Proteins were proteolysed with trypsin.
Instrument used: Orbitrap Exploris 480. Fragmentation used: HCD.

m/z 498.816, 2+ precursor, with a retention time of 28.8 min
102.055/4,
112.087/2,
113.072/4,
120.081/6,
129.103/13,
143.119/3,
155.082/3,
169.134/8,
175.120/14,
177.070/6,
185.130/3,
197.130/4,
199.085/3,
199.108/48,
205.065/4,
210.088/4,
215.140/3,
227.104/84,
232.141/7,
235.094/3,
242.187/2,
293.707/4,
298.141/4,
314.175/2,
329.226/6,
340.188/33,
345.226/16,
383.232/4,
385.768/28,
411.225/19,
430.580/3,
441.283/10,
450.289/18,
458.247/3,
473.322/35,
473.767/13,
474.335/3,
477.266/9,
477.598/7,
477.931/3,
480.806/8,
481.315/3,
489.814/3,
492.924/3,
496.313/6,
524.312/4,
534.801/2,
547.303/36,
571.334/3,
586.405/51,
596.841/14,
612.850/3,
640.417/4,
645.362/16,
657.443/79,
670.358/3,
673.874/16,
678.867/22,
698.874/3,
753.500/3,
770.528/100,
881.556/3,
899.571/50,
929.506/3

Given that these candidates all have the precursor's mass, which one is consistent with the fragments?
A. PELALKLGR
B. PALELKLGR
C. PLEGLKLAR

The answer is A, PELALKLGR. b and y ions matched to peaks: 16 for A, 10 for B and 6 for C.

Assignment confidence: 99%
Ion assignments: imm. E = 102.055 | imm. R-NH3 = 112.087 | y1 = 175.120 | LA internal = 185.130 | a2 = 199.108 | b2 = 227.104 | y2 = 232.141 | LK internal = 242.187 | y5²⁺ = 293.707 | y6²⁺ = 329.226 | b3 = 340.188 | y3 = 345.226 | a4 = 383.232 | y7²⁺ = 385.768 | b4 = 411.225 | y8-H2O²⁺ = 441.283 | y8²⁺ = 450.289 | y4 = 473.322 | precursor-H2O²⁺ = 489.814 | a5 = 496.313 | b5 = 524.312 | y5 = 586.405 | y6-NH3 = 640.417 | y6 = 657.443 | y7-NH3 = 753.500 | y7 = 770.528 | y8-H2O = 881.556 | y8 = 899.571